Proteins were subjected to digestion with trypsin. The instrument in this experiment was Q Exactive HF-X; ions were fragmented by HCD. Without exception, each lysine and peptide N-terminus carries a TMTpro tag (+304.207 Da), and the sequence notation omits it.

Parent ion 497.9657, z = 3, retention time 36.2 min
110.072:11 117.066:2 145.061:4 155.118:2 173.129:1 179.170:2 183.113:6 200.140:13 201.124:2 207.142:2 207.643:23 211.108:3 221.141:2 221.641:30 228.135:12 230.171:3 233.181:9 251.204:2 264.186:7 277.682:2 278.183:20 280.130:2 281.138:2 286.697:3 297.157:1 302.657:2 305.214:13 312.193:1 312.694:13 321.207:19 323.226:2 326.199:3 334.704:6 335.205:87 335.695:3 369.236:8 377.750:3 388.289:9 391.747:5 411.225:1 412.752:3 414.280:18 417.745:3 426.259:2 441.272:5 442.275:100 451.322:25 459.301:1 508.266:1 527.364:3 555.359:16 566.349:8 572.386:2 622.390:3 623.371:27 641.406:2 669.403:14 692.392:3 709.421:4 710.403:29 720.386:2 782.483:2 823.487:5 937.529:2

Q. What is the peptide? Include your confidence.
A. HLNLSGN(deam)K
Est. probability: 0.99

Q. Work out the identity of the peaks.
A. 451.322 [y1], 566.349 [y2], 623.371 [y3], 312.193 [y3(2+)], 710.403 [y4], 823.487 [y5], 937.529 [y6], 442.275 [b1], 221.641 [b1(2+)], 555.359 [b2], 278.183 [b2(2+)], 669.403 [b3], 335.205 [b3(2+)], 782.483 [b4], 391.747 [b4(2+)], 692.392 [y4-H2O], 326.199 [b3-H2O(2+)], 426.259 [b5-H2O(2+)], 414.280 [a1], 527.364 [a2], 641.406 [a3], 117.066 [internal-SG-CO], 145.061 [internal-SG], 173.129 [internal-LS-CO], 183.113 [internal-LS-H2O], 200.140 [internal-LN-CO], 201.124 [internal-LS], 228.135 [internal-LN], 110.072 [H immonium], 305.214 [intact tag]

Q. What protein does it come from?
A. Acidic leucine-rich nuclear phosphoprotein 32 family member A (Anp32a, O35381), residues 92 to 99; number of other genes with the same peptide: 2.

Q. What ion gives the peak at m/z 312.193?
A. What appears at m/z 312.193 is y3(2+), namely the last 3 residues (GNK), charge 2+.

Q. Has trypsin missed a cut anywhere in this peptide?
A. No, none.

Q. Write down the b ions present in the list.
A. b1, b2, b3 and b4.